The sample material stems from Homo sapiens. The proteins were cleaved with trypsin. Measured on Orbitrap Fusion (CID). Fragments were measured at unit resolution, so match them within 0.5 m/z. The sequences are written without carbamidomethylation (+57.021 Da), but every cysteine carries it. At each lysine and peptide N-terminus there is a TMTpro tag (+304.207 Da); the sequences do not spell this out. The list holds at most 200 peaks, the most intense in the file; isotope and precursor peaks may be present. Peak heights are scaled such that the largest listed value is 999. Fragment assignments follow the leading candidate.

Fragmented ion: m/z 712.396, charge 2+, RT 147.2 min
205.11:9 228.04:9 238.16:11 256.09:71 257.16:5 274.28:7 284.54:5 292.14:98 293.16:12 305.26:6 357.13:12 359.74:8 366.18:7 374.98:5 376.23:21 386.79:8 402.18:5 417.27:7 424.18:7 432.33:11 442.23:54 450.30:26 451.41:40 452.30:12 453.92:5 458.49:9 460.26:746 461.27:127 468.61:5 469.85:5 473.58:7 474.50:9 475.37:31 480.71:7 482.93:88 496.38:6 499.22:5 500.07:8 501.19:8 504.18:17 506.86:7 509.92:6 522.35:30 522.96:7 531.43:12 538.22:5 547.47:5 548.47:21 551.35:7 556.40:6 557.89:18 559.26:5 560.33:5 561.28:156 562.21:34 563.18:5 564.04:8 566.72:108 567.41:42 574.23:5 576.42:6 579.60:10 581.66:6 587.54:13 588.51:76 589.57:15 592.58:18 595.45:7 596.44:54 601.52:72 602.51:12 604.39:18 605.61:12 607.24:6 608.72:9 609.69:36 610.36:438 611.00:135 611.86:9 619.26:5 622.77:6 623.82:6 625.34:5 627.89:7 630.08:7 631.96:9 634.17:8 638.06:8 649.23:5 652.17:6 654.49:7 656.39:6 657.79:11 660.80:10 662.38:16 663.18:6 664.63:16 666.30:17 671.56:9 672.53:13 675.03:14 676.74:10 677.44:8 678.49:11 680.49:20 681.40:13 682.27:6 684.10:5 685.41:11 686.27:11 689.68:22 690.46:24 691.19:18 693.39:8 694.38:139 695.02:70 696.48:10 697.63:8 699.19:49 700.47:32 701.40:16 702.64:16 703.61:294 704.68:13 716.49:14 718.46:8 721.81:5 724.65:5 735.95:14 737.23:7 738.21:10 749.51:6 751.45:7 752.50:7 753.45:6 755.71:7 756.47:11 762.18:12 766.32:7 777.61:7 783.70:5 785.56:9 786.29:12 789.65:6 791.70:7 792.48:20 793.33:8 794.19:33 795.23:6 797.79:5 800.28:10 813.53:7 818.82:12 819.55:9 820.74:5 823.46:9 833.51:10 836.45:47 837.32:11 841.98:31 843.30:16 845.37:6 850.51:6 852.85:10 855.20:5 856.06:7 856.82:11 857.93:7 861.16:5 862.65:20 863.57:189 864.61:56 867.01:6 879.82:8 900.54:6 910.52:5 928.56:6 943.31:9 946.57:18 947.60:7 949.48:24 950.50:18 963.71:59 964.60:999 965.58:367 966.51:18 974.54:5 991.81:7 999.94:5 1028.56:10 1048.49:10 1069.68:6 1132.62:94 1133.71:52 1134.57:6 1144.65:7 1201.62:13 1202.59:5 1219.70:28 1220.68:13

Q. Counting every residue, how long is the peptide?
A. The peptide is 10 residues long.

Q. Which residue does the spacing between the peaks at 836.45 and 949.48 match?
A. They sit 113.03 apart, and that matches leucine or isoleucine (L/I) (residue mass 113.08).

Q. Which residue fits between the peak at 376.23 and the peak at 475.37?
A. A difference of 99.14 is observed; it matches valine (V), residue mass 99.07.

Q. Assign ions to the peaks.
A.
| m/z | ion |
|---|---|
| 292.14 | y2 +SW |
| 460.26 | y4 +PA |
| 561.28 | y5 +T |
| 836.45 | y7 +QF |
| 949.48 | y8 +L |
| 376.23 | b1 +A |
| 475.37 | b2 +V |
| 588.51 | b3 +L |
| 863.57 | b5 +QF |
| 964.60 | b6 +T |
| 1132.62 | b8 +PA |
| 1219.70 | b9 +S |
| 442.23 | y4-H2O |
| 690.46 | y6-H2O |
| 703.61 | prec-H2O++ |
| 461.27 | y4 isotope |
| 562.21 | y5 isotope |
| 589.57 | b3 isotope |
| 837.32 | y7 isotope |
| 864.61 | b5 isotope |
| 950.50 | y8 isotope |
| 965.58 | b6 isotope |
| 1133.71 | b8 isotope |
| 1220.68 | b9 isotope |

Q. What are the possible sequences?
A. AVLQFTPASW
Match probability: 99%

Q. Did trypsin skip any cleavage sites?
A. Zero.

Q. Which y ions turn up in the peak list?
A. y2, y4, y5, y7 and y8.